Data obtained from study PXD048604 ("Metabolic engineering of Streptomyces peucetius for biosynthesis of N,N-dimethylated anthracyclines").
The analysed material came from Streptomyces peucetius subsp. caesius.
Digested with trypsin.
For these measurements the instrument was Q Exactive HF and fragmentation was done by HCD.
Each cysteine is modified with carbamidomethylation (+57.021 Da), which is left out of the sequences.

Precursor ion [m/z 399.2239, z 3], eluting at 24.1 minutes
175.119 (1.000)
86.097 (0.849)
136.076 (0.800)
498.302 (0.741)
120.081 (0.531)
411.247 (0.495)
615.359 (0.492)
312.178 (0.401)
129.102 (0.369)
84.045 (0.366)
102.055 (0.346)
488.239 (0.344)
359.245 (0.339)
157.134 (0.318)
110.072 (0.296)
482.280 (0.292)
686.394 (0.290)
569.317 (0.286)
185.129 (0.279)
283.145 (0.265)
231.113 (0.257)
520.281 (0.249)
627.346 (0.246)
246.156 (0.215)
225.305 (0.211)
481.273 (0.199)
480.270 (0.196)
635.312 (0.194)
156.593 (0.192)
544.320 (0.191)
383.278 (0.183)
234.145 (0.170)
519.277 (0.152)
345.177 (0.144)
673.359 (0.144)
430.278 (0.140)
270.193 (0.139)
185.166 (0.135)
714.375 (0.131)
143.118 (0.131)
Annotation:
84.045  imm E-H2O
86.097  imm L/I
102.055  imm E
110.072  imm H
156.593  y2++
175.119  y1
270.193  b2
312.178  y2
383.278  b3
411.247  y3
481.273  b4-NH3
482.280  y4
498.302  b4
520.281  y9++
569.317  y5
627.346  b5
714.375  b6
Rank 1: RLLDESAVHR
Estimated confidence: 99%
Could also be: -
Modified residues: none
Chemical formula: C50H86N18O16
Theoretical neutral mass: 1194.6469 Da
Residues whose order the peaks leave open: none